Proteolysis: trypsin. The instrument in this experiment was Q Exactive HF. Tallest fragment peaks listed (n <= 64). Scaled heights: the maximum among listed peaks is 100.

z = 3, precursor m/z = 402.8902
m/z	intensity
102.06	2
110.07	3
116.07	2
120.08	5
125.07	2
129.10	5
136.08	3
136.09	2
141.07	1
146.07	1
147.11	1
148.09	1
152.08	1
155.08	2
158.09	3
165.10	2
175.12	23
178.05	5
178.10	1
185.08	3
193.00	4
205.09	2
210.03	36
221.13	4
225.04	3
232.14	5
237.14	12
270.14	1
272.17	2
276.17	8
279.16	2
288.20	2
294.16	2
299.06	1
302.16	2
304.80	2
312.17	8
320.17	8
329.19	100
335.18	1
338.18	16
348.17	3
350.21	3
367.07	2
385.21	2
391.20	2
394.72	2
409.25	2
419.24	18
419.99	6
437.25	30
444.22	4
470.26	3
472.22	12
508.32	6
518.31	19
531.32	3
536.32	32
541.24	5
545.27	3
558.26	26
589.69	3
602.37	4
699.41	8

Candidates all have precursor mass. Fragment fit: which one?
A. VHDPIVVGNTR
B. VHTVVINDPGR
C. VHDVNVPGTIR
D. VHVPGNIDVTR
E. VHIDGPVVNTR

(B)

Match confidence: 0.99
Peaks accounted for: H immonium at 110.07 | int(PG) at 155.08 | y1-NH3 at 158.09 | y3^2+ at 165.10 | y1 at 175.12 | y2 at 232.14 | b2 at 237.14 | y3-NH3 at 312.17 | b3-H2O at 320.17 | y3 at 329.19 | b3 at 338.18 | a4 at 409.25 | b4-H2O at 419.24 | b4 at 437.25 | y4 at 444.22 | a5 at 508.32 | b5-H2O at 518.31 | b5 at 536.32 | y5-NH3 at 541.24 | y5 at 558.26